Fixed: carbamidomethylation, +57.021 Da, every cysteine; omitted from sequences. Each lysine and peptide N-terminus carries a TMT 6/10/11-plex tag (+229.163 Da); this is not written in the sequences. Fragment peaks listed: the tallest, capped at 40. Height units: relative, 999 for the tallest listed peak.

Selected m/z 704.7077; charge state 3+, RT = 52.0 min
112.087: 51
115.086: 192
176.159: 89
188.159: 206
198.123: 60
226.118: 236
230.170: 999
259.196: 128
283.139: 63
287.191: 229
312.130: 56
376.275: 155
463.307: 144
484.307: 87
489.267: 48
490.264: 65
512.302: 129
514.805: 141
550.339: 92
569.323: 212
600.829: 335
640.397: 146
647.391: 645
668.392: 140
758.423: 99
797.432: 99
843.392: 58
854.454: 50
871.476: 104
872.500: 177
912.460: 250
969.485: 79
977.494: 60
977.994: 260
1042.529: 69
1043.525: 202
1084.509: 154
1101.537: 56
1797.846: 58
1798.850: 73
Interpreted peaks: 376.275 = y1 +K; 463.307 = y2 +S; 550.339 = y3 +S; 647.391 = y4 +P; 872.500 = y6 +PQ; 514.805 = y7++ +R; 600.829 = y9++ +GD; 287.191 = b1 +G; 512.302 = b3 +PQ; 569.323 = b4 +G; 668.392 = b5 +V; 797.432 = b6 +E; 912.460 = b7 +D; 969.485 = b8 +G; 1084.509 = b9 +D; 758.423 = y5-NH3; 259.196 = a1; 484.307 = a3; 640.397 = a5; 198.123 = internal PQ-CO; 226.118 = internal PQ; 283.139 = internal PQG; 112.087 = immonium R-NH3; 230.170 = tag ion
Interpretation: GPQGVEDGDRPQPSSK, 99%
Mods: only the fixed ones; Chemical formula: C83[13C]8H148N24[15N]2O31; Calculated monoisotopic mass: 2111.1013 Da; Mass error: -0.0 ppm; Protein: Corrinoid adenosyltransferase MMAB (MMAB, Q96EY8); Protein's organism: Homo sapiens; Precursor neutral mass: 2111.101 Da; Order not fixed by the main ion series: P2-Q3, P11-Q12

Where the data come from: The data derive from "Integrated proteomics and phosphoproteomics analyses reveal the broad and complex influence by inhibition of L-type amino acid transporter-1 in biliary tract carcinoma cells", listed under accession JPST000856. Taxon: Homo sapiens. The digestion used trypsin. The mass spectrometer was Q Exactive.